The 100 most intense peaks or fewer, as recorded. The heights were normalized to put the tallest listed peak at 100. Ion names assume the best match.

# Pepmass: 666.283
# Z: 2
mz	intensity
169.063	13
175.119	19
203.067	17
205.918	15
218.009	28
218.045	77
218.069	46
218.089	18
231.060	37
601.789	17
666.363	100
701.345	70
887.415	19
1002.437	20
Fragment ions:
* 701.35 = y6
* 887.42 = y8 +GE
* 1002.44 = y9 +D
* 231.06 = b2 +DD
* 203.07 = a2
Assignment: DDVDGEPQEAEK [probable, 90%]
Elemental formula: C53H82N14O26 | Monoisotopic mass: 1330.5525 Da | Matched intensity: 33% | Bond coverage: 4 of 11 | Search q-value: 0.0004 | Source protein: DNA excision repair protein ERCC-5 (ERCC5, P28715) | Residues: 708-719 | Organism: Homo sapiens | Observed mass: 1330.551 Da

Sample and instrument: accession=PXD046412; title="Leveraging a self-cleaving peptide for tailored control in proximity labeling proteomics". The sample was sourced from Homo sapiens. Recorded for this sample: material: cells; extract: streptavidin pull-down of biotinylated proteins. The sample was digested using trypsin. Data acquired on Q Exactive HF. Note that fragments of known charge are reported as if singly charged.